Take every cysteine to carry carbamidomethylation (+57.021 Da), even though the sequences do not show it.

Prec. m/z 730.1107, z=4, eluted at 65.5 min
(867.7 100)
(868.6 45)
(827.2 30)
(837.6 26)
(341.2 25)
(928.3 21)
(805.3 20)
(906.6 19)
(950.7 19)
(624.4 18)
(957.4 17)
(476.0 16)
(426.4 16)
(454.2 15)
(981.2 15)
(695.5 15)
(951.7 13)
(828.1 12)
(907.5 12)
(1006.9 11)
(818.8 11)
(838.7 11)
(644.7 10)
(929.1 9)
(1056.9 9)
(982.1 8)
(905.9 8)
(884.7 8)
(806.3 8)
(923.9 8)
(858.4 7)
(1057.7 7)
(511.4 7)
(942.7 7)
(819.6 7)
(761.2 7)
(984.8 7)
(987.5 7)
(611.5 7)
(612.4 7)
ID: RPQELVNLLSDPDQGVEVTGHYETAK with a sodium ion in place of a proton (+21.982 Da) (unlocalised) 0.40
Observed mass: 2916.414 Da
Peak annotations: 611.5 y5 | 906.6 y8 | 827.2 y15++ | 884.7 y16++ | 928.3 y17++ | 984.8 y18++ | 511.4 b4 | 624.4 b5 | 837.6 b7 | 950.7 b8 | 476.0 b8++ | 957.4 b17++ | 1006.9 b18++ | 987.5 y9-H2O | 695.5 a6 | 838.7 b7 M+1 | 907.5 y8 M+1 | 951.7 b8 M+1

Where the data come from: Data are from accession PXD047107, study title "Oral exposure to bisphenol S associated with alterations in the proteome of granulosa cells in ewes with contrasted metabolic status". Taxonomy: Ovis aries. Sample details: strain: Ile-de-France; material: granulosa cells from preovulatory follicles; fraction: gel band 1. For digestion, trypsin was used. Data were collected on LTQ Orbitrap Velos. The fragment scans are low resolution (about ±0.5 m/z).